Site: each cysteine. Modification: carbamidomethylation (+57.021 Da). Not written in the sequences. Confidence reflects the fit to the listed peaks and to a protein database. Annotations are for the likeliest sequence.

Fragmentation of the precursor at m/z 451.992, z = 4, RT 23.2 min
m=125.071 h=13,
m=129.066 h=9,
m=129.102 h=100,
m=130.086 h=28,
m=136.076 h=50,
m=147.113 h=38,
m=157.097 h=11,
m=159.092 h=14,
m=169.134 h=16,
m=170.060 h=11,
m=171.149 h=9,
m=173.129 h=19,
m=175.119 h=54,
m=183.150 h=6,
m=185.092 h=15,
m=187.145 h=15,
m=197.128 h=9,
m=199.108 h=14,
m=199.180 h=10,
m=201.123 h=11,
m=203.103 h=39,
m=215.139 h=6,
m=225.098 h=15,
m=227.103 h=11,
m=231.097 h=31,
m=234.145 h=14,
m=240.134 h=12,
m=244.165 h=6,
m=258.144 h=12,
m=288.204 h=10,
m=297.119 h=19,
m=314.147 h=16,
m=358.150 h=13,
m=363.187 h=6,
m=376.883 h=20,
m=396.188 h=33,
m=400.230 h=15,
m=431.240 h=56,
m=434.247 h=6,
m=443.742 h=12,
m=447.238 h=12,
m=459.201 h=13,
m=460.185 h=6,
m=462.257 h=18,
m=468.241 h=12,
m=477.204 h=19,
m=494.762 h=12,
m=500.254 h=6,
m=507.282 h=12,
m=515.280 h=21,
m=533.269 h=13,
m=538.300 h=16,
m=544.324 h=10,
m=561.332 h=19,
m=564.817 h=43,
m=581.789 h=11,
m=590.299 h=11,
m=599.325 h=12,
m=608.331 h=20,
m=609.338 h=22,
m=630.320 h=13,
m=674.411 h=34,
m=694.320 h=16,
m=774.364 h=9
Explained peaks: 129.102 (y1-H2O) | 130.086 (y1-NH3) | 136.076 (immonium Y) | 147.113 (y1) | 258.144 (y2-NH3) | 297.119 (b3-NH3) | 314.147 (b3) | 376.883 (y9+++) | 459.201 (b4-H2O) | 460.185 (b4-NH3) | 477.204 (b4) | 507.282 (y8-H2O++) | 515.280 (internal EKEK) | 564.817 (y9++) | 590.299 (b5) | 599.325 (y10-H2O++) | 608.331 (y10++) | 774.364 (b7)
Proposed peptides:
  QGQYLSPEEKEKLQK | 90%
Mods: none; Calculated monoisotopic mass: 1803.9367 Da; Intensity explained: 38%; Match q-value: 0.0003; Protein: Dystonin (DST, Q03001); Location: 3881-3895; Taxon: Homo sapiens

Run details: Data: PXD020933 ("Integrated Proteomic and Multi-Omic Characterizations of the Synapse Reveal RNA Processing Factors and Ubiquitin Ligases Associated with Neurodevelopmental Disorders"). The study covers Homo sapiens and Mus musculus. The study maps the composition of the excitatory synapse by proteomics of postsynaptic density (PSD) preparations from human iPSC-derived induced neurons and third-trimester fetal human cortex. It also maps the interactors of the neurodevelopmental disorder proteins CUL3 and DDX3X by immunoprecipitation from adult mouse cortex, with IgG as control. Recorded for this sample: strain: hiPSC-derived induced neurons; material: induced neurons; time: 3 weeks; extract: postsynaptic density fraction. The enzyme used for digestion was trypsin. Spectra were acquired by HCD fragmentation; the instrument was Q Exactive.